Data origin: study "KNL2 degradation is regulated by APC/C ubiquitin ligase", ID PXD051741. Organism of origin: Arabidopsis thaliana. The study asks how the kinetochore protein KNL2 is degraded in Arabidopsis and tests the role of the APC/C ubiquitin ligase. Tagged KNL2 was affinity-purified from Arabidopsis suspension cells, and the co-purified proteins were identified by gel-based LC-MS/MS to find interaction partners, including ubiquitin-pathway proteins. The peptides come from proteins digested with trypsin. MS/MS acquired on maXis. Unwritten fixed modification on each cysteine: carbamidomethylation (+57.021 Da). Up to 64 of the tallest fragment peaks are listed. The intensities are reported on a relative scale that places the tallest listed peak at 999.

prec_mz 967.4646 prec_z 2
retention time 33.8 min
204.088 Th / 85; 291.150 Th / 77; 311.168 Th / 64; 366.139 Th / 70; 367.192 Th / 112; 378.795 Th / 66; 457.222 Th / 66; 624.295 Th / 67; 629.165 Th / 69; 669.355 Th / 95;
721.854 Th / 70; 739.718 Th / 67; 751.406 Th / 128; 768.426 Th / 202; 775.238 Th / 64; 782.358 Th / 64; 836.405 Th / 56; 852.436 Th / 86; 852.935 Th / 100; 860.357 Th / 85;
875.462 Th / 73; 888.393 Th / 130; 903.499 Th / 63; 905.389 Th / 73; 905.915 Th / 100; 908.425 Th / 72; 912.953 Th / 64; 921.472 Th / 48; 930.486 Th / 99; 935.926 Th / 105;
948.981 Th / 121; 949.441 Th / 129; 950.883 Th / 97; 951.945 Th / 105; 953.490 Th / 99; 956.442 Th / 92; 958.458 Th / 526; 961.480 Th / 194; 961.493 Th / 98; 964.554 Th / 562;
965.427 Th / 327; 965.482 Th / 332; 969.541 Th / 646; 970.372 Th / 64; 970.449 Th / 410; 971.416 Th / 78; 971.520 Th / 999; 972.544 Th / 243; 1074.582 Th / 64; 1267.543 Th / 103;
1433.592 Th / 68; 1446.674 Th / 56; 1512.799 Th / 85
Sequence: DDKKEEDLSEEDLQLK (confidence 0.90)
Mods: none
Formula: C80H132N20O35
Matched intensity: 14%
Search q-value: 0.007
Residues whose order the peaks leave open: K3-D7, S9-D12, L13-K16
Identified fragments:
m/z 852.44: y14 2+
m/z 852.94: y14 2+ 13C
m/z 860.36: b7
m/z 958.46: prec-H2O 2+
m/z 961.48: y8
m/z 1074.58: y9
m/z 1433.59: b12